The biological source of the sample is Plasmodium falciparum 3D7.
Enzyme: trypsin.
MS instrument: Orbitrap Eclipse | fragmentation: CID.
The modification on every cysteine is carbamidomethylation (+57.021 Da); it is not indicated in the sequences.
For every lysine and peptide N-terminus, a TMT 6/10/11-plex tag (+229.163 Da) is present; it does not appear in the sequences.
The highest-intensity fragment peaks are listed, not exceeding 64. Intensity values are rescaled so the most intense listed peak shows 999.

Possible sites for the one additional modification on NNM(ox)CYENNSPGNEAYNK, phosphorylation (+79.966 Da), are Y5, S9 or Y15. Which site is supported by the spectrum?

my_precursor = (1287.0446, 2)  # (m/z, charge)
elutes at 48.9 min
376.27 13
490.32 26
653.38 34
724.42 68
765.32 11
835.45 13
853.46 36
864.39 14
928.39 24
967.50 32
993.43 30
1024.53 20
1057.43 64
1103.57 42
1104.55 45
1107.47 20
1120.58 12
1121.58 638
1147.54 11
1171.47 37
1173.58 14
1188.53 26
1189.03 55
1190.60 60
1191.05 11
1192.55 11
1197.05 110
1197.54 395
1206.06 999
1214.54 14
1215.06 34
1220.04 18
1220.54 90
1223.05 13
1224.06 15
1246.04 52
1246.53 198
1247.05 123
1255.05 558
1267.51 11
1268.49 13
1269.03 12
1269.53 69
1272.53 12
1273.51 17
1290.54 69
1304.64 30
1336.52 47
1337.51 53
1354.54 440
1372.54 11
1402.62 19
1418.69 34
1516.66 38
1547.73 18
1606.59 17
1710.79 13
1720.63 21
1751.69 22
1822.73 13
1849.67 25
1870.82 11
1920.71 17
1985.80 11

The site of modification is S9; the peptide is NNM(ox)CYENNS(ph)PGNEAYNK. What is seen for b6 at 1057.43, b7 at 1171.47 and y11 at 1516.66 fits S9 and does not fit Y5. There is a fit between y4 at 724.42, y5 at 853.46 and y8 at 1121.58 and S9, and none between y4 at 724.42, y5 at 853.46 and y8 at 1121.58 and Y15.

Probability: 99%
Peak labels:
* 376.27 = y1
* 490.32 = y2
* 653.38 = y3
* 724.42 = y4
* 765.32 = b4
* 835.45 = y5-H2O
* 853.46 = y5
* 864.39 = b5-CH4SO
* 928.39 = b5
* 967.50 = y6
* 993.43 = b6-CH4SO
* 1024.53 = y7
* 1057.43 = b6
* 1103.57 = y8-H2O
* 1104.55 = y8-NH3
* 1107.47 = b7-CH4SO
* 1121.58 = y8
* 1171.47 = b7
* 1190.60 = y9-H3PO4
* 1255.05 = parent-CH4SO^2
* 1267.51 = b8-H2O
* 1268.49 = b8-NH3
* 1304.64 = y10-H3PO4
* 1354.54 = b9-H3PO4
* 1402.62 = y10
* 1418.69 = y11-H3PO4
* 1516.66 = y11
* 1547.73 = y12-H3PO4
* 1606.59 = b11
* 1710.79 = y13-H3PO4
* 1720.63 = b12
* 1751.69 = b13-H3PO4
* 1822.73 = b14-H3PO4
* 1849.67 = b13
* 1870.82 = y14-H3PO4
* 1920.71 = b14
* 1985.80 = b15-H3PO4